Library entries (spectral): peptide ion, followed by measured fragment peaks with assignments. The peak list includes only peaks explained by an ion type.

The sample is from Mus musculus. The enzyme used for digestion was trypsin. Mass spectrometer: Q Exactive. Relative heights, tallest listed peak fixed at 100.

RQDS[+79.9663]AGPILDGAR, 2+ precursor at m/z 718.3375
(175.118 4) y1+
(268.139 1) b2-NH3+
(303.176 21) y3+
(400.193 8) b3+
(418.203 1) y4+
(469.214 5) b4-H3PO4+
(540.250 2) b5-H3PO4+
(597.275 2) b6-H3PO4+
(669.347 100) p-H3PO4++
(741.425 2) y7+
(798.443 2) y8+
(869.481 4) y9+
(920.488 1) b9-H3PO4+
(938.502 6) y10-H3PO4+
(1035.517 12) b10-H3PO4+
(1053.531 4) y11-H3PO4+
(1133.494 2) b10+
Chance of being right: 0.99

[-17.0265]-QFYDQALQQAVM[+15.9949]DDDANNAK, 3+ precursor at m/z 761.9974
(120.081 4) immonium F
(136.075 100) immonium Y
(147.113 6) y1+
(172.107 3) internal QA-CO
(186.088 2) internal AN
(200.103 6) internal QA
(218.150 6) y2+
(231.112 9) a2+
(242.150 9) internal LQ
(244.093 15) internal DQ
(251.102 3) internal YD-CO
(257.124 9) internal QQ
(263.068 4) internal M[+15.9949]D
(279.097 24) internal YD
(313.185 6) internal QAL
(315.130 10) internal DQA
(328.161 6) internal QQA
(332.191 7) y3+
(370.209 4) internal LQQ
(394.175 7) a3+
(407.156 14) internal YDQ
(422.171 17) b3+
(441.246 6) internal QALQ
(446.238 9) y4+
(473.199 6) y9-CH4SO++
(505.197 7) y9++
(517.273 18) y5+
(537.197 21) b4+
(554.228 9) internal FYDQ
(632.297 14) y6+
(665.253 14) b5+
(709.303 9) y13-H2O++
(718.278 9) b6-H2O+
(736.291 49) b6+
(747.324 18) y7+
(849.378 5) b7+
(862.353 35) y8+
(945.388 26) y9-CH4SO+
(1009.387 33) y9+
(1044.455 12) y10-CH4SO+
(1108.452 14) y10+
(1115.500 9) y11-CH4SO+
(1179.491 10) y11+
Chance of being right: 0.99